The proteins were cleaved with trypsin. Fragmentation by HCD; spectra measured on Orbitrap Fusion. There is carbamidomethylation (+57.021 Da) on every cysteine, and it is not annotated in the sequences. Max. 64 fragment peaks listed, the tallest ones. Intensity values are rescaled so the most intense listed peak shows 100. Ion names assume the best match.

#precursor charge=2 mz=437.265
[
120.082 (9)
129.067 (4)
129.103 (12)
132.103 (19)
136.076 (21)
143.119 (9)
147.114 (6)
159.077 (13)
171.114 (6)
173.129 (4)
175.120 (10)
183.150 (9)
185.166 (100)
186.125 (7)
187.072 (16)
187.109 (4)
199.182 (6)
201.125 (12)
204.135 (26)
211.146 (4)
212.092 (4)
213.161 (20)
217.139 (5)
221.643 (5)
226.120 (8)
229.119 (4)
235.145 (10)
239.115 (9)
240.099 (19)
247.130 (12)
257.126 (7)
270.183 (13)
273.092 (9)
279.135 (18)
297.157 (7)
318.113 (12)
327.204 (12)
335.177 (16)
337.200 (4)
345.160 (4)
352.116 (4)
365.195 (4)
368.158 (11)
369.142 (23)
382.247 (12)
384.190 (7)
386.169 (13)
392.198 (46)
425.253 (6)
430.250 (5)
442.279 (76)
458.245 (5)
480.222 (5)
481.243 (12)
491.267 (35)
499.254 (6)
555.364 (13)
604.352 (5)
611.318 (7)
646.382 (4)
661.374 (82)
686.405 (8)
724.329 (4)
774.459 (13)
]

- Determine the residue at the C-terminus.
  Lysine (K)

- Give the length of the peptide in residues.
  The peptide is 9 residues long.

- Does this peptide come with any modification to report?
  Nope.

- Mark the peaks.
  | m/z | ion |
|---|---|
| 185.166 | a2 |
| 661.374 | y7 |
| 392.198 | y4 |
| 491.267 | y5 |
| 204.135 | y2 |
| 213.161 | b2 |
| 335.177 | y3 |
| 774.459 | y8 |
| 270.183 | b3 |
| 129.103 | y1-18 |
| 327.204 | internal-GIVG |
| 143.119 | internal-IG-28 |
| 186.125 | y2-18 |
| 171.114 | internal-IG |
| 147.114 | y1 |
| 604.352 | y6 |
| 187.109 | y2-17 |
| 345.160 | internal-VGMG |

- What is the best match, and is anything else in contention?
  VIGIVGMGK
ID confidence: 99%

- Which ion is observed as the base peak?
  The annotation at m/z 185.166 is a2, which stands for the first 2 residues (VI), charge 1+, minus CO.

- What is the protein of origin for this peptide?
  cysteine desulfurase (nifS_2, A0A2C9CFH5, Kuenenia stuttgartiensis), residues 240 to 248 (not unique: other genes encoding it, 1).

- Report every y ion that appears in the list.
  y1, y2, y3, y4, y5, y6, y7 and y8.

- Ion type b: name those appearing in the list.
  b2 and b3.